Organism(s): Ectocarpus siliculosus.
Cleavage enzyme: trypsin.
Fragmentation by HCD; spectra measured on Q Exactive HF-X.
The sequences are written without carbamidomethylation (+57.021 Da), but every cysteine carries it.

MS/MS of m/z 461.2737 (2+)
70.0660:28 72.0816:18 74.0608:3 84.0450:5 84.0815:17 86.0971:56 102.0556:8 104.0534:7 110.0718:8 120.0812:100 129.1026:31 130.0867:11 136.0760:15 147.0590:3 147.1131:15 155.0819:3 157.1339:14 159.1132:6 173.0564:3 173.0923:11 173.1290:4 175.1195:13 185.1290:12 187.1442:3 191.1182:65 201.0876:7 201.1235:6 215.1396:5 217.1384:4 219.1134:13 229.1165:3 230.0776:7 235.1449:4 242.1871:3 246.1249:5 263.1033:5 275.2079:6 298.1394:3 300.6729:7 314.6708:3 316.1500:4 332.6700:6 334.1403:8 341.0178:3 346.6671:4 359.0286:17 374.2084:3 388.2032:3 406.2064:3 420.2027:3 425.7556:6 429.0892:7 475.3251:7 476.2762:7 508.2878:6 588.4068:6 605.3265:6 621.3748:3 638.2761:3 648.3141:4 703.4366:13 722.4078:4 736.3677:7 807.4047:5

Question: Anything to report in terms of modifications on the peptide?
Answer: No modification to report.

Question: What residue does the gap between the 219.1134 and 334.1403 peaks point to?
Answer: The distance between the peaks is 115.0269, which fits the residue mass of aspartate (D), 115.0269.

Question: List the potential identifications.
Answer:
1. AFDISLKK (confident, 99%)

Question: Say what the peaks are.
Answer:
- imm. K-NH3, 84.0815
- imm. L/I, 86.0971
- imm. F, 120.0812
- y1-H2O+, 129.1026
- y1-NH3+, 130.0867
- y1+, 147.1131
- int. IS-CO, 173.1290
- a2+, 191.1182
- int. IS, 201.1235
- b2+, 219.1134
- int. DI, 229.1165
- int. LK, 242.1871
- int. FD, 263.1033
- y2+, 275.2079
- int. DIS-H2O, 298.1394
- int. DIS, 316.1500
- b3+, 334.1403
- y7++, 425.7556
- y4+, 475.3251
- y5+, 588.4068
- y6+, 703.4366

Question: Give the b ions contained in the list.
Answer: b2 and b3.